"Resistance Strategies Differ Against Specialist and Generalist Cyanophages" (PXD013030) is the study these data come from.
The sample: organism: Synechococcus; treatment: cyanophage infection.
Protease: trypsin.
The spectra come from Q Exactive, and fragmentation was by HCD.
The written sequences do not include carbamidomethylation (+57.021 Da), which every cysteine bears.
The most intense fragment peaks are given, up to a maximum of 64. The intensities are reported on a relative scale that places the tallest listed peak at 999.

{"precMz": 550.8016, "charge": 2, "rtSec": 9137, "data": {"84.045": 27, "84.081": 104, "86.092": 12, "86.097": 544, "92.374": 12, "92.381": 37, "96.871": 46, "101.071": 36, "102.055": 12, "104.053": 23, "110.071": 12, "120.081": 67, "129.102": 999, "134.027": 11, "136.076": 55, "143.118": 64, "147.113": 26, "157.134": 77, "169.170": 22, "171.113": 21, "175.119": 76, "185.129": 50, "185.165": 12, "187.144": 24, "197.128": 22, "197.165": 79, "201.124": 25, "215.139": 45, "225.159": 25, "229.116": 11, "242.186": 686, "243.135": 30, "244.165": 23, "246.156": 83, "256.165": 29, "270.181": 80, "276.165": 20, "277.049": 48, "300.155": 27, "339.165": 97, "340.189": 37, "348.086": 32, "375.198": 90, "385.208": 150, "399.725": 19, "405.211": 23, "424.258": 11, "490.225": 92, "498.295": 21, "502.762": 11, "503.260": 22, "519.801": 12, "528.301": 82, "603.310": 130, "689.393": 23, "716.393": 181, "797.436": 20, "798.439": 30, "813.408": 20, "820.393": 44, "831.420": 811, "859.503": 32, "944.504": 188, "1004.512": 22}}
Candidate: VLGDLADELR
Conf.: uncertain, 60%
Next best: VGLDLADELR - outside chance, 35%
The peaks leave doubt about the order of one residue pair.
Neutral mass: 1099.589 Da
Assignments (best match):
  84.05 imm(E-H2O)
  86.10 imm(L/I)
  102.06 imm(E)
  143.12 int. LG-CO
  157.13 int. LA-CO
  171.11 int. LG
  175.12 y1
  185.13 int. LA
  185.17 a2
  201.12 int. DL-CO
  215.14 int. EL-CO
  229.12 int. DL
  242.19 a3
  243.14 int. EL
  270.18 b3
  300.16 int. DLA
  385.21 b4
  498.30 b5
  603.31 y5
  716.39 y6
  831.42 y7